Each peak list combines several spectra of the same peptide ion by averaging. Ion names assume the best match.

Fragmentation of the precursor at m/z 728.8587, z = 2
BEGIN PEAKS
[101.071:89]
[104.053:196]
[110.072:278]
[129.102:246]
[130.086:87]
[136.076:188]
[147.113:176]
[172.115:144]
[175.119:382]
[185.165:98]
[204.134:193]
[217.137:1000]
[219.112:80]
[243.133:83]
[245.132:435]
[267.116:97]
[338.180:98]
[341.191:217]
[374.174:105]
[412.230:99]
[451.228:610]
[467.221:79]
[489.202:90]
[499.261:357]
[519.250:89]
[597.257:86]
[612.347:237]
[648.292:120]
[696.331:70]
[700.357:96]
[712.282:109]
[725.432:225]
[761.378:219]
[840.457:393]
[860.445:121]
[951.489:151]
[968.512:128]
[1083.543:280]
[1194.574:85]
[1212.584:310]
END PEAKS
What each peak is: 101.07 (imm(Q)) | 104.05 (imm(M)) | 110.07 (imm(H)) | 129.10 (y(1)-H2O) | 130.09 (y(1)-NH3) | 147.11 (y(1)) | 204.13 (y(2)) | 217.14 (a(2)) | 243.13 (int LE) | 245.13 (b(2)) | 341.19 (y(3)) | 374.17 (b(3)) | 412.23 (y(4)) | 489.20 (b(4)) | 499.26 (y(5)) | 612.35 (y(6)) | 725.43 (y(7)) | 840.46 (y(8)) | 951.49 (y(9)-NH3) | 968.51 (y(9)) | 1083.54 (y(10)) | 1194.57 (y(11)-H2O) | 1212.58 (y(11))
Top candidate: MLEDQN[Deamidated]LISAHGK
Match probability: 99%
Alternative assignments: none found
Mods: deamidation on N6; Molecular formula: C61H101N17O22S; Monoisotopic mass: 1455.7028 Da; Explained intensity: 67%; Cleavages seen: 11 of 12; Taxon: Escherichia coli; Order not shown by the fragments: M1-L2

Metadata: The sample under study is from Escherichia coli. Fragmentation used: HCD.